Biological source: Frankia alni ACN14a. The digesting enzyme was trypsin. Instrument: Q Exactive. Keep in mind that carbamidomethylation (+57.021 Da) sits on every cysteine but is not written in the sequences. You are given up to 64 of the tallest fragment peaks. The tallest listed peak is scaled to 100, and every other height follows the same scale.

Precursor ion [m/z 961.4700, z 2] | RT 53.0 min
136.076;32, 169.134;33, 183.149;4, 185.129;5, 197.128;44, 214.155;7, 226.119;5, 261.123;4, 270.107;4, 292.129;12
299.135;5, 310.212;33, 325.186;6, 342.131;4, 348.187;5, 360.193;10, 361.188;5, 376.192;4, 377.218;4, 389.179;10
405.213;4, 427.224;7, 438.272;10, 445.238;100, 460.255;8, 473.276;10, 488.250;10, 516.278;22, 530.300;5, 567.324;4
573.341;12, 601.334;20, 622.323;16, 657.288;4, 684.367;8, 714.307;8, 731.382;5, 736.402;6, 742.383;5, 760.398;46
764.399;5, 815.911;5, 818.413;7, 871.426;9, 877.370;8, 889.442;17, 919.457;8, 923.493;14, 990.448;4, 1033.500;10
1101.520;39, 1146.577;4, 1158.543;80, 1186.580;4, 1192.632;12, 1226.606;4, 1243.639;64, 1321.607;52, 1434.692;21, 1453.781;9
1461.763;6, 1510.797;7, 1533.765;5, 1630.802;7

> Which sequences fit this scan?
  GAYPVLYGPDEPFAPGGSK (almost certain)

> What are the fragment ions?
136.076 → Imm-Y
169.134 → internal PV-CO
197.128 → internal PV
226.119 → internal APG
261.123 → internal YP
270.107 → internal GPD
292.129 → b3
299.135 → internal PGGS
310.212 → internal PVL
342.131 → internal PDE
348.187 → y4
360.193 → internal YPV
361.188 → a4
389.179 → b4
445.238 → y5
460.255 → a5
473.276 → internal YPVL
488.250 → b5
516.278 → y6
530.300 → internal PVLYG
573.341 → a6
601.334 → b6
657.288 → internal PDEPFA
736.402 → a7
742.383 → y8-H2O
760.398 → y8
764.399 → b7
815.911 → y16^2
871.426 → y9-H2O
889.442 → y9
1033.500 → b10
1101.520 → y11
1158.543 → y12
1321.607 → y13
1434.692 → y14
1533.765 → y15
1630.802 → y16
Likely also present: IALDGPLPLNTSGGQLSGGR, charge 2, m/z 962.02; its peaks: b2 185.129, y4 376.192, y8 731.382, y9 818.413, y10 919.457, y13 1243.639, y15 1453.781, y16 1510.797